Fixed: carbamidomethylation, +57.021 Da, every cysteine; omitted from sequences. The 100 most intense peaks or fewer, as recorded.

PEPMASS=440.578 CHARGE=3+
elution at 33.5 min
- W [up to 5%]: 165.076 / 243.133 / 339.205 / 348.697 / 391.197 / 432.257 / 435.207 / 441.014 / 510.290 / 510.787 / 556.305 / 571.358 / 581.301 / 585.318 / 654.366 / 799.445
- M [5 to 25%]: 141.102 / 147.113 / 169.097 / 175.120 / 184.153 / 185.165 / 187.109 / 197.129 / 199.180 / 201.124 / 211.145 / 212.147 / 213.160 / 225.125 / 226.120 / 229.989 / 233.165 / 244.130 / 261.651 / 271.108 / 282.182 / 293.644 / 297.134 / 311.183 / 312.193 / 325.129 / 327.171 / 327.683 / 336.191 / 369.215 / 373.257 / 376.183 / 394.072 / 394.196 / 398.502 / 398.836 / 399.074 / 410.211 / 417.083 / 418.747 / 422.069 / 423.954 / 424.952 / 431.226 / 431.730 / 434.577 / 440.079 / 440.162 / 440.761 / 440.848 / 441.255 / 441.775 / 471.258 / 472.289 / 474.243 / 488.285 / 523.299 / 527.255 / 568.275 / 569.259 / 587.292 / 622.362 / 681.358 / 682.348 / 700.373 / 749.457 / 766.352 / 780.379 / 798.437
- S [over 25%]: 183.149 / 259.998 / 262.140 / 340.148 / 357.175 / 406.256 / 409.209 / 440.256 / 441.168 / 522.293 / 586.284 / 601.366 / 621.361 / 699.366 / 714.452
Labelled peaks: 147.113 (y(1)), 262.140 (y(2)), 409.209 (y(3)), 522.293 (y(4)), 261.651 (y(4)^2+), 621.361 (y(5)), 311.183 (y(5)^2+), 244.130 (b(2)), 471.258 (b(4)), 586.284 (b(5)), 293.644 (b(5)^2+), 699.366 (b(6)), 798.437 (b(7)), 391.197 (y(3)-18), 226.120 (b(2)-18), 339.205 (b(3)-18), 568.275 (b(5)-18), 569.259 (b(5)-17), 681.358 (b(6)-18), 682.348 (b(6)-17), 434.577 (parent-18^3+), 410.211 (y(3) M+1), 523.299 (y(4) M+1), 587.292 (b(5) M+1), 622.362 (y(5) M+1), 700.373 (b(6) M+1), 799.445 (b(7) M+1)
Best candidate: DKLNN[Deamidated]LVLFDK
Confidence in the match: high
Not ruled out: DKLN[Deamidated]NLVLFDK, very low
Molecular formula: C60H98N14O19
Intensity explained: 38%
Bonds covered: 8 of 10
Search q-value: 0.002
Source protein: Small ribosomal subunit protein eS25 (Rps25, P62852)
Organism: Mus musculus
Precursor neutral mass: 1318.712 Da
Order taken from the database: D1-K2, L3-N4

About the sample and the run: Source species: Mus musculus. Experimental condition: strain: C57BL/6N; extract: nuclear lysate immunoprecipitation. The proteins had been digested by trypsin. Acquisition: HCD on Orbitrap Exploris 480.